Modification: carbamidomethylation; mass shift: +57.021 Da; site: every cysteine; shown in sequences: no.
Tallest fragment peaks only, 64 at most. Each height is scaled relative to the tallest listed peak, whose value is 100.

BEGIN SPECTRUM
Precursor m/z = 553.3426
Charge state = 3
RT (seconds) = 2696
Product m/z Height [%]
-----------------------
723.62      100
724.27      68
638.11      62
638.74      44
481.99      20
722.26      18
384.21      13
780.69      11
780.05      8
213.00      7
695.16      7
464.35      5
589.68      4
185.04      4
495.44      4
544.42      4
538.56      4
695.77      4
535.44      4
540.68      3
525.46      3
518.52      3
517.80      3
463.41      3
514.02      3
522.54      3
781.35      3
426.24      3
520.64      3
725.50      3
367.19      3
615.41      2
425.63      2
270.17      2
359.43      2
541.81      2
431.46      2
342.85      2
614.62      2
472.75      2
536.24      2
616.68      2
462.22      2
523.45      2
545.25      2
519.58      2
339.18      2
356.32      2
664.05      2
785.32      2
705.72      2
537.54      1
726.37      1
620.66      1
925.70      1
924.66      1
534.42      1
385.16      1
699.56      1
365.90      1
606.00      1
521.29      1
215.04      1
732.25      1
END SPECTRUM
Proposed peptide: VLGNPPRPLVAIVGGAK (confidence 99%)
Theoretical neutral mass: 1657.0039 Da
Mass error: +1.2 ppm
Bonds covered: 7 of 16
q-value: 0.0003
Fragment assignments:
y6: 544.42
y7: 615.41
y13^2: 638.11
y14^2: 695.16
y15^2: 723.62
y16^2: 780.05
b3: 270.17
b4: 384.21
b10^2: 522.54
b12^2: 614.62
b4-NH3: 367.19
b4 iso1: 385.16
y6 iso1: 545.25

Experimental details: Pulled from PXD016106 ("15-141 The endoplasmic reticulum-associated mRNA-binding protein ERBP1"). Sample: Trypanosoma brucei. For digestion, trypsin was used. Fragmentation was carried out by CID, with LTQ Orbitrap as the instrument. Fragment m/z values are accurate only to about 0.5.